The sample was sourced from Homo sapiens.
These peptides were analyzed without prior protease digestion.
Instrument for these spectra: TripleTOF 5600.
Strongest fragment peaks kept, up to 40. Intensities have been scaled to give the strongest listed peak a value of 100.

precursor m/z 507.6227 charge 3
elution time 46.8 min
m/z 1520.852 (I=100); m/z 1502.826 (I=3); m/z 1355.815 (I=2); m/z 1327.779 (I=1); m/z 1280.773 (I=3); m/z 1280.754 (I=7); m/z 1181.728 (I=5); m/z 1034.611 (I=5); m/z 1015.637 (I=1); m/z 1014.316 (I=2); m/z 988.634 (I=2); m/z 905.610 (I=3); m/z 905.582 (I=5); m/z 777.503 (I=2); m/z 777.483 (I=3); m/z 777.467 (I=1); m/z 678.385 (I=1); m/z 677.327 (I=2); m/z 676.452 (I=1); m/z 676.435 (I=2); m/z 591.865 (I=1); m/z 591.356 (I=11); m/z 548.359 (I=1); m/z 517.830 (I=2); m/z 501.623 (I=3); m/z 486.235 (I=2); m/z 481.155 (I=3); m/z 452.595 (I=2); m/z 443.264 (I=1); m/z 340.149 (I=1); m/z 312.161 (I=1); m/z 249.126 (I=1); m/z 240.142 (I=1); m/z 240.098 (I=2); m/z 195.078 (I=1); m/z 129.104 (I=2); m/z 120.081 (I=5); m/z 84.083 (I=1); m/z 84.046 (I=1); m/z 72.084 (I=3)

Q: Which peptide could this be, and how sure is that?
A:
#1 (pyro)-QEVFEKTKRLLF, confident, 99%

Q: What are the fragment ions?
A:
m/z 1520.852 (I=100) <p>; m/z 1502.826 (I=3) <unassigned>; m/z 1355.815 (I=2) <b11>; m/z 1327.779 (I=1) <a11>; m/z 1280.773 (I=3) <y10>; m/z 1280.754 (I=7) <unassigned>; m/z 1181.728 (I=5) <y9>; m/z 1034.611 (I=5) <y8>; m/z 1015.637 (I=1) <unassigned>; m/z 1014.316 (I=2) <unassigned>; m/z 988.634 (I=2) <unassigned>; m/z 905.610 (I=3) <unassigned>; m/z 905.582 (I=5) <y7>; m/z 777.503 (I=2) <y6>; m/z 777.483 (I=3) <unassigned>; m/z 777.467 (I=1) <unassigned>; m/z 678.385 (I=1) <b11^2>; m/z 677.327 (I=2) <unassigned>; m/z 676.452 (I=1) <y5>; m/z 676.435 (I=2) <unassigned>; m/z 591.865 (I=1) <y9^2 13C>; m/z 591.356 (I=11) <y9^2>; m/z 548.359 (I=1) <y4>; m/z 517.830 (I=2) <y8^2>; m/z 501.623 (I=3) <p-H2O^3>; m/z 486.235 (I=2) <unassigned>; m/z 481.155 (I=3) <unassigned>; m/z 452.595 (I=2) <unassigned>; m/z 443.264 (I=1) <unassigned>; m/z 340.149 (I=1) <b3>; m/z 312.161 (I=1) <a3>; m/z 249.126 (I=1) <unassigned>; m/z 240.142 (I=1) <unassigned>; m/z 240.098 (I=2) <unassigned>; m/z 195.078 (I=1) <unassigned>; m/z 129.104 (I=2) <unassigned>; m/z 120.081 (I=5) <immonium F>; m/z 84.083 (I=1) <immonium K-NH3>; m/z 84.046 (I=1) <a1>; m/z 72.084 (I=3) <unassigned>

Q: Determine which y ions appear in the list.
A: y4, y5, y6, y7, y8, y9 and y10.